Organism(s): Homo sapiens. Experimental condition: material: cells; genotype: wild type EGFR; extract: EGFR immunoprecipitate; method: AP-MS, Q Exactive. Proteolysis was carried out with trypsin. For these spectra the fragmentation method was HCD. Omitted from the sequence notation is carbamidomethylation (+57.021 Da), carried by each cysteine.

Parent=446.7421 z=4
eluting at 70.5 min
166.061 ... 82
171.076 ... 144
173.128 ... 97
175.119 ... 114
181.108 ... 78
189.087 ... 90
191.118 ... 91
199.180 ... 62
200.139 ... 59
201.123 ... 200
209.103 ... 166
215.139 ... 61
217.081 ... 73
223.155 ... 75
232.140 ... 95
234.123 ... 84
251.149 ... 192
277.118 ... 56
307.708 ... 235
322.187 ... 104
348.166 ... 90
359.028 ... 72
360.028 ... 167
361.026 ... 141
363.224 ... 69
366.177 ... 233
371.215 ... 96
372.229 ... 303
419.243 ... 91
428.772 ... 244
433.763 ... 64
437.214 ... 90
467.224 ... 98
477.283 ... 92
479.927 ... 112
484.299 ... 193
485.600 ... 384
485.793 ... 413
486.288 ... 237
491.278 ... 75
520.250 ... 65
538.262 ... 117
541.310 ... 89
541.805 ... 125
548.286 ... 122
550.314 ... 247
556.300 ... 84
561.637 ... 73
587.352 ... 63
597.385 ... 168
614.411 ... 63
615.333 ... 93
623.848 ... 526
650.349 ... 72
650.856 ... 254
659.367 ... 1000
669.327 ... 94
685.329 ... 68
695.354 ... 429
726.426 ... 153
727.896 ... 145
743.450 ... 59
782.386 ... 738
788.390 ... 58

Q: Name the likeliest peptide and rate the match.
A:
  TDLHAFENLEIIRGR (0.99)

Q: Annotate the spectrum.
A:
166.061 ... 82 [?]
171.076 ... 144 [?]
173.128 ... 97 [?]
175.119 ... 114 [y1]
181.108 ... 78 [internal-HA-CO]
189.087 ... 90 [a2]
191.118 ... 91 [?]
199.180 ... 62 [?]
200.139 ... 59 [?]
201.123 ... 200 [?]
209.103 ... 166 [internal-HA]
215.139 ... 61 [?]
217.081 ... 73 [b2]
223.155 ... 75 [internal-LH-CO]
232.140 ... 95 [y2]
234.123 ... 84 [?]
251.149 ... 192 [internal-LH]
277.118 ... 56 [internal-FE]
307.708 ... 235 [y5²⁺]
322.187 ... 104 [internal-LHA]
348.166 ... 90 [?]
359.028 ... 72 [?]
360.028 ... 167 [?]
361.026 ... 141 [?]
363.224 ... 69 [y6-H2O²⁺]
366.177 ... 233 [internal-DLH]
371.215 ... 96 [y3-NH3]
372.229 ... 303 [y6²⁺]
419.243 ... 91 [?]
428.772 ... 244 [y7²⁺]
433.763 ... 64 [?]
437.214 ... 90 [internal-DLHA]
467.224 ... 98 [b4]
477.283 ... 92 [y8-NH3²⁺]
479.927 ... 112 [?]
484.299 ... 193 [y4-NH3]
485.600 ... 384 [y12³⁺]
485.793 ... 413 [y8²⁺]
486.288 ... 237 [?]
491.278 ... 75 [?]
520.250 ... 65 [b5-H2O]
538.262 ... 117 [b5]
541.310 ... 89 [y9-H2O²⁺]
541.805 ... 125 [y9-NH3²⁺]
548.286 ... 122 [?]
550.314 ... 247 [y9²⁺]
556.300 ... 84 [?]
561.637 ... 73 [y14³⁺]
587.352 ... 63 [?]
597.385 ... 168 [y5-NH3]
614.411 ... 63 [y5]
615.333 ... 93 [y10-NH3²⁺]
623.848 ... 526 [y10²⁺]
650.349 ... 72 [?]
650.856 ... 254 [y11-NH3²⁺]
659.367 ... 1000 [y11²⁺]
669.327 ... 94 [?]
685.329 ... 68 [b6]
695.354 ... 429 [?]
726.426 ... 153 [y6-NH3]
727.896 ... 145 [y12²⁺]
743.450 ... 59 [y6]
782.386 ... 738 [?]
788.390 ... 58 [?]

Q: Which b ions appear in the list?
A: b2, b4, b5 and b6.

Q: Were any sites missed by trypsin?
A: Cleavage was missed after R13, for a total of 1.

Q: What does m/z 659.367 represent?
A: m/z 659.367 is labelled y11²⁺, which refers to the last 11 residues (AFENLEIIRGR), charge 2+.

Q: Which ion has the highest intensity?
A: Peak at m/z 659.367, assigned y11²⁺: the last 11 residues (AFENLEIIRGR), charge 2+.